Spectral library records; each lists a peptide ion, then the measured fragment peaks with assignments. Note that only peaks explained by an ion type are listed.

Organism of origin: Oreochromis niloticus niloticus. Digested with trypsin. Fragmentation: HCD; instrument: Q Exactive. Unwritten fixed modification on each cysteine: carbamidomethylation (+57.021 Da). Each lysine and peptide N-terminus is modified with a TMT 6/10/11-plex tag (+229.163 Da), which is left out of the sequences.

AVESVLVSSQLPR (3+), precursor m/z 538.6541
101.072   18% [imm Q] | 102.056   7% [imm E] | 112.087   4% [imm R-NH3] | 158.093   4% [y1-NH3] | 159.113   5% [int. SV-CO] |
175.119   16% [y1] | 185.165   15% [int. VL-CO] | 187.108   7% [int. SV] | 211.108   6% [int. VE-H2O] | 213.160   6% [int. VL] |
216.099   6% [int. SQ] | 229.119   4% [int. VE] | 230.171   24% [tag ion] | 255.146   33% [y2-NH3] | 272.172   25% [y2] |
273.213   5% [a1] | 301.208   12% [b1] | 303.131   7% [int. SSQ] | 368.230   4% [y3-NH3] | 372.281   4% [a2] |
385.257   11% [y3] | 400.277   15% [b2] | 501.326   4% [a3] | 513.316   11% [y4] | 529.320   28% [b3] |
588.357   7% [a4] | 598.342   34% [b4-H2O] | 600.348   24% [y5] | 616.352   75% [b4] | 687.379   77% [y6] |
687.427   12% [a5] | 697.411   22% [b5-H2O] | 715.421   100% [b5] | 786.449   44% [y7] | 800.511   8% [a6] |
828.505   35% [b6] | 899.533   14% [y8]
Match confidence: firm

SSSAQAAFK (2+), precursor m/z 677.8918
101.072   12% [imm Q] | 120.081   2% [imm F] | 230.171   100% [tag ion] | 289.208   9% [a1] | 317.203   15% [b1] |
376.240   5% [a2] | 376.276   41% [y1] | 404.235   8% [b2] | 491.268   8% [b3] | 523.346   13% [y2] |
534.310   5% [a4] | 562.305   15% [b4] | 594.385   12% [y3] | 662.371   4% [a5] | 665.420   14% [y4] |
668.889   6% [precursor-H2O 2+] | 690.365   17% [b5] | 761.401   15% [b6] | 793.479   5% [y5] | 832.437   16% [b7] |
864.517   2% [y6] | 979.503   6% [b8] | 1038.577   4% [y8]
Match confidence: firm

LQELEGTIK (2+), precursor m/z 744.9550
101.071   6% [imm Q] | 230.170   100% [tag ion] | 315.258   12% [a1] | 343.254   30% [b1] | 376.275   48% [y1] |
471.314   14% [b2] | 489.360   8% [y2] | 572.361   6% [a3] | 590.409   2% [y3] | 600.356   17% [b3] |
647.429   17% [y4] | 685.443   3% [a4] | 713.439   6% [b4] | 735.951   2% [precursor-H2O 2+] | 736.448   2% [precursor-NH3 2+] |
776.469   11% [y5] | 842.484   6% [b5] | 889.555   9% [y6] | 899.505   5% [b6] | 1000.552   5% [b7] |
1018.596   5% [y7] | 1113.626   3% [b8] | 1146.659   6% [y8]
Match confidence: firm

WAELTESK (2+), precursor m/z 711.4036
102.055   4% [imm E] | 159.092   5% [imm W] | 230.170   100% [tag ion] | 376.275   27% [y1] | 388.255   6% [a1] |
416.249   9% [b1] | 459.289   2% [a2] | 463.307   8% [y2] | 487.284   6% [b2] | 588.329   2% [a3] |
592.349   4% [y3] | 616.328   10% [b3] | 693.399   6% [y4] | 702.400   3% [precursor-H2O 2+] | 729.409   4% [b4] |
806.484   4% [y5] | 830.453   2% [b5] | 935.530   3% [y6] | 959.502   4% [b6] | 1006.562   7% [y7] |
1046.533   2% [b7]
Match confidence: firm